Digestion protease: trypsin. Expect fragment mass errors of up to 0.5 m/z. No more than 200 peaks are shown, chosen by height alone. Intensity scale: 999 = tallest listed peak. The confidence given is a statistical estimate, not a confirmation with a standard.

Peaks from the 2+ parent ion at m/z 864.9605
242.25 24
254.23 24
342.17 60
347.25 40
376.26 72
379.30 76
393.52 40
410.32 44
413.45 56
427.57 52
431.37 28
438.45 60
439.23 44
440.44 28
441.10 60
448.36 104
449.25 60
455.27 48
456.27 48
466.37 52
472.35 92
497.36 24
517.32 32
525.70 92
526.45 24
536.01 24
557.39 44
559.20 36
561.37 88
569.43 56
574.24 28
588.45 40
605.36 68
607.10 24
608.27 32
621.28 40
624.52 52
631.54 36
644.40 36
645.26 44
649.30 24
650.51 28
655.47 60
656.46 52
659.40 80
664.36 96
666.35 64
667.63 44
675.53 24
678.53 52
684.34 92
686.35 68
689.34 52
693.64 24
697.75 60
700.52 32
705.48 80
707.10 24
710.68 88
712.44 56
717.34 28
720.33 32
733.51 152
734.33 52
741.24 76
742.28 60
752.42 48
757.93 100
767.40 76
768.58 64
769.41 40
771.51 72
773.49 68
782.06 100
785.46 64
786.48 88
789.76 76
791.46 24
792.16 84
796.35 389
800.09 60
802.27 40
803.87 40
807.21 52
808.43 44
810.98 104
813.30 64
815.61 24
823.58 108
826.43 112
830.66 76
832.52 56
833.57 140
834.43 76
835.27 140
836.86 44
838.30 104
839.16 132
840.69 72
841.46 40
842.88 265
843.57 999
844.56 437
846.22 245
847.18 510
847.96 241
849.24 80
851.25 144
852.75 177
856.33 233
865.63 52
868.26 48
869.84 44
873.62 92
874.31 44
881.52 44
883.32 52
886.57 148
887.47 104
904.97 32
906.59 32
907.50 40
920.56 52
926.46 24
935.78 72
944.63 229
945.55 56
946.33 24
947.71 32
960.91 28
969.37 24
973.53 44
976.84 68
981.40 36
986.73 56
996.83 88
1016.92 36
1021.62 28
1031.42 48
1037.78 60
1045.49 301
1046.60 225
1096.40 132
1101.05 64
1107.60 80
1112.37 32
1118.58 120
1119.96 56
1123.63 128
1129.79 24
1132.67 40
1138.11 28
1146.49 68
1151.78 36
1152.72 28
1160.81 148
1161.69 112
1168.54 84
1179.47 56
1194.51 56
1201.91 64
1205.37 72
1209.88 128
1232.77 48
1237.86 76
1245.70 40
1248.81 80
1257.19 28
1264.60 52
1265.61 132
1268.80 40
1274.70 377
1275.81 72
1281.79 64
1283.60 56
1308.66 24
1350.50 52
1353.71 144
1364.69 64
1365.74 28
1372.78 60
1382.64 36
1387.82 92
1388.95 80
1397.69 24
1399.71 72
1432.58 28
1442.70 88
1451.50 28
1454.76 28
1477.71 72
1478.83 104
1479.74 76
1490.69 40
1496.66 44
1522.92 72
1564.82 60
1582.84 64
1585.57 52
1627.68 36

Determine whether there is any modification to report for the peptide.
No, there is none to report.

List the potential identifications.
  LNNLNDTTPANITLSK: very strong, 99%

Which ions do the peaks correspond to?
mz,ion
347.25,y3
448.36,y4
561.37,y5
675.53,y6
843.57,y8
944.63,y9
1045.49,y10
1160.81,y11
1274.70,y12
1387.82,y13
342.17,b3
455.27,b4
569.43,b5
684.34,b6
785.46,b7
886.57,b8
1168.54,b11
1281.79,b12
1582.84,b15
666.35,b6-H2O
767.40,b7-H2O
1478.83,b14-NH3
1564.82,b15-H2O
856.33,parent-H2O++
844.56,y8 isotope
887.47,b8 isotope
945.55,y9 isotope
1046.60,y10 isotope
1161.69,y11 isotope
1275.81,y12 isotope
1388.95,y13 isotope
1479.74,b14-NH3 isotope

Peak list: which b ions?
b3, b4, b5, b6, b7, b8, b11, b12 and b15.

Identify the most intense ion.
m/z 843.57 corresponds to y8, i.e. the last 8 residues (PANITLSK), charge 1+.

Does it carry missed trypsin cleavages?
The peptide contains none.

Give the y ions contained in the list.
y3, y4, y5, y6, y8, y9, y10, y11, y12 and y13.